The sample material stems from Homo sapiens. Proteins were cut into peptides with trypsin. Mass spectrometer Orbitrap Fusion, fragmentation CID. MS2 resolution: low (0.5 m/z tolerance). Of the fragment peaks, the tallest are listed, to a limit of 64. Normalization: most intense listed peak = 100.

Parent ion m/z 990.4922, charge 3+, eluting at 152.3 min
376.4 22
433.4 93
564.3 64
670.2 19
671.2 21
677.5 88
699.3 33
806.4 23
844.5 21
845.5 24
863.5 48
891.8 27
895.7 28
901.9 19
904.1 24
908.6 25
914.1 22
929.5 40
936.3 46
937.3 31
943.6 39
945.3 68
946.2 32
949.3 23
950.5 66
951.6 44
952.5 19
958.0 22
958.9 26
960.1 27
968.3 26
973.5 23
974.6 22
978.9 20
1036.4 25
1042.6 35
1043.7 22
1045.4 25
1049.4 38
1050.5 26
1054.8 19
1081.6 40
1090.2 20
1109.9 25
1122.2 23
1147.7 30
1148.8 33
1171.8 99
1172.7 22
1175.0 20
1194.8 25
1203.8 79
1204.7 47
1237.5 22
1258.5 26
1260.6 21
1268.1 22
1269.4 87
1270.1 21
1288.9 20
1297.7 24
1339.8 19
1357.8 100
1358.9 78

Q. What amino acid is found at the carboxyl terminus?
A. Lysine (K)

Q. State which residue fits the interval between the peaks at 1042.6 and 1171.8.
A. The two peaks differ by 129.2; this matches glutamate (E), residue mass 129.0.

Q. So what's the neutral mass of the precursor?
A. 2968.455 Da, from (m/z − 1.00728) × 3.

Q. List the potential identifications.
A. (+229.16)-AGDIITELESVDDDWMSGELMGK(+229.16)
Posterior probability: 0.99

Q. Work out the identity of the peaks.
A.
1357.8  b11
1171.8  b9
433.4  y2
677.5  y4
1269.4  b21^2+
1203.8  b20^2+
1358.9  b11 13C
945.3  b15^2+
950.5  y7
564.3  y3
863.5  y6
951.6  y7 13C
929.5  b7
1081.6  y8
1042.6  b8
699.3  b5
1194.8  b20-H2O^2+
1297.7  b22^2+ or y21-H2O^2+
845.5  y6-H2O
806.4  y5
376.4  y1
1043.7  b8 13C
1172.7  b9 13C
1339.8  b11-H2O

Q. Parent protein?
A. SH3 domain-containing protein 19 (SH3D19, Q5HYK7), residues 753 to 775.

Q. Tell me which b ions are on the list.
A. b5, b7, b8, b9, b11, b15, b20 and b21.

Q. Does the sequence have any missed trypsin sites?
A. Zero.